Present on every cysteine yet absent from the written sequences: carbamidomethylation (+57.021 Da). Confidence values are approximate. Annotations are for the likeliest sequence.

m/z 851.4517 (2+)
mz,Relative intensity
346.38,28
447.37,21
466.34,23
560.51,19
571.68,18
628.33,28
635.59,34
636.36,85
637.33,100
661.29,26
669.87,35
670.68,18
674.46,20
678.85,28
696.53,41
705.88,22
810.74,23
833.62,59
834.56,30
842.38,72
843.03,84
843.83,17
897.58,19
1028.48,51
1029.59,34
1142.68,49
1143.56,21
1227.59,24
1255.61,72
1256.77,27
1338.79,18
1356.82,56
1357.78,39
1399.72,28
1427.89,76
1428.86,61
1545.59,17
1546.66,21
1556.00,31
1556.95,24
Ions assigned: 346.38 (y3), 447.37 (y4), 466.34 (b4), 560.51 (y5), 674.46 (y6), 696.53 (b6), 810.74 (b7), 842.38 (prec-H2O²⁺), 897.58 (b8), 1028.48 (b9), 1029.59 (b9+i), 1142.68 (b10), 1143.56 (b10+i), 1255.61 (b11), 1256.77 (b11+i), 1338.79 (b12-H2O), 1356.82 (b12), 1357.78 (b12+i), 1427.89 (b13), 1428.86 (b13+i), 1556.00 (b14), 1556.95 (b14+i)
Top hit: RPVITENSMNLTAQK
How sure: very strong, 99%
Mass error: +0.5 ppm
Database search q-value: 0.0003
Source protein: Large ribosomal subunit protein uL23 (rplW, A0A7W0C115)
Species: Thermaerobacillus caldiproteolyticus
Order not fixed by the main ion series: R1-I4, T5-E6

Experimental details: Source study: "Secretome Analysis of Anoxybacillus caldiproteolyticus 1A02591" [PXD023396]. The sample is from Thermaerobacillus caldiproteolyticus. Sample details: strain: 1A02591; material: culture supernatant (secretome); medium: casein medium (0.3% casein, 0.2% yeast extract, artificial seawater, pH 7.5); time: 12 h growth at 55°C; extract: TCA/acetone precipitated proteins, trypsin digest; genome: JAEILW000000000. The digestion used trypsin. The spectra come from LTQ Orbitrap Elite, and fragmentation was by CID. Fragment m/z values are accurate only to about 0.5.